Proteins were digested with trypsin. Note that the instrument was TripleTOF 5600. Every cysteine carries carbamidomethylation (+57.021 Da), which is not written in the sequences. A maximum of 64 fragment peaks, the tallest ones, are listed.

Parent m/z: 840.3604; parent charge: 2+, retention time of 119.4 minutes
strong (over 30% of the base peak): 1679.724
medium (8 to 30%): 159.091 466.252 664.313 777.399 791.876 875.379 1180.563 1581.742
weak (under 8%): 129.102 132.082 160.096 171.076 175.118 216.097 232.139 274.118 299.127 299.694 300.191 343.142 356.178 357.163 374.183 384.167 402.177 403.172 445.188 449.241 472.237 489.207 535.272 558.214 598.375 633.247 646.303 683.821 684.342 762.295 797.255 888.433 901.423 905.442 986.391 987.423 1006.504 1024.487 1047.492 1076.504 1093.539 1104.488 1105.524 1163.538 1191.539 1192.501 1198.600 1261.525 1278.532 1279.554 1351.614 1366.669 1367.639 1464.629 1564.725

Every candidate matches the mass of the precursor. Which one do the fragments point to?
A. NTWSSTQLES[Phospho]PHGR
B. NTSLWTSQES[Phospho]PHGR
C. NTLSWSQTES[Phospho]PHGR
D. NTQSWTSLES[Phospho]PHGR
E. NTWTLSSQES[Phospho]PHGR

Candidate A, NTWSSTQLES[Phospho]PHGR. The b and y ions that match come to 13 for A, 8 for B, 8 for C, 9 for D and 10 for E.

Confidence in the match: 0.99
Labelled peaks: 1679.724 -> prec | 1180.563 -> y_11-H3PO4 | 466.252 -> y_4 | 777.399 -> y_7-H3PO4 | 664.313 -> y_6-H3PO4 | 875.379 -> y_7 | 159.091 -> imm. W | 1278.532 -> y_11 | 1093.539 -> y_10-H3PO4 | 1006.504 -> y_9-H3PO4 | 633.247 -> y_5 | 384.167 -> b_3-H2O | 402.177 -> b_3 | 216.097 -> b_2 | 232.139 -> y_2 | 762.295 -> y_6 | 535.272 -> y_5-H3PO4 | 1104.488 -> y_9 | 905.442 -> y_8-H3PO4 | 986.391 -> y_8-NH3 | 489.207 -> b_4 | 175.118 -> y_1 | 683.821 -> y_12-H3PO4(2+) | 1047.492 -> b_9 | 1464.629 -> y_12 | 160.096 -> imm. W isotope | 1366.669 -> y_12-H3PO4 | 472.237 -> TQLE internal | 374.183 -> a_3 | 274.118 -> WS internal | 1261.525 -> y_11-NH3